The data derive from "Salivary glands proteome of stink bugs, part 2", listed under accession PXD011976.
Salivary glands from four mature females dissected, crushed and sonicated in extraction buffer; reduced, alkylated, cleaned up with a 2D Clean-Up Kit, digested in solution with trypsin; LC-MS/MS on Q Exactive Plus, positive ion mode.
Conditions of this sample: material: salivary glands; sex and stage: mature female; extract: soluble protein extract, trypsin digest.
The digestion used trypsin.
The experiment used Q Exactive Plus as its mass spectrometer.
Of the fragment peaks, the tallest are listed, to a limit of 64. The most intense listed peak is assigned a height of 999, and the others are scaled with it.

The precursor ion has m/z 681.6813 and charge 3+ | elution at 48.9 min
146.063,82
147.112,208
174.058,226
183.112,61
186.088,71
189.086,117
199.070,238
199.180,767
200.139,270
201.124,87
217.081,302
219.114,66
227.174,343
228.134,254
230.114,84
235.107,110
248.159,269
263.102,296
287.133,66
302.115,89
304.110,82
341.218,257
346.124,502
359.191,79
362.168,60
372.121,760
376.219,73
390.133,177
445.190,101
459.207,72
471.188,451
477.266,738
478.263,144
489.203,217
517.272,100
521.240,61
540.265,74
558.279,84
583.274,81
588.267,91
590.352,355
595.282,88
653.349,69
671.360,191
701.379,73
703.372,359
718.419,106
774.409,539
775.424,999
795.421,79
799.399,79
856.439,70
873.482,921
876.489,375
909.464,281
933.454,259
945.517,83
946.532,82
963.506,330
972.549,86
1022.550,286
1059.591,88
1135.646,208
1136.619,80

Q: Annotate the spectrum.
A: 147.112 is y1, 248.159 is y2, 376.219 is y3, 477.266 is y4, 590.352 is y5, 718.419 is y6, 775.424 is y7, 876.489 is y8, 963.506 is y9, 227.174 is b2, 671.360 is b6, 933.454 is b8, 359.191 is y3-NH3, 701.379 is y6-NH3, 653.349 is b6-H2O, 199.180 is a2, 287.133 is internal TGQ, 346.124 is internal SEE, 362.168 is internal VFD, 445.190 is internal SEEV, 459.207 is internal LSEE

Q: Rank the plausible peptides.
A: LLSEEVFDFSTGQLTQTK
Confidence in the match: 0.99
Alternatives: nothing close

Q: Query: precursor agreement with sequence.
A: We calculate m/z 681.6809, so the error is +0.6 ppm.

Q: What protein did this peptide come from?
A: Exportin-1 (NEZAVI_LOCUS11886, A0A9P0HKQ3), residues 168 to 185.

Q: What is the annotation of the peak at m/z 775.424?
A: For m/z 775.424, the assignment is y7: the last 7 residues (GQLTQTK), charge 1+.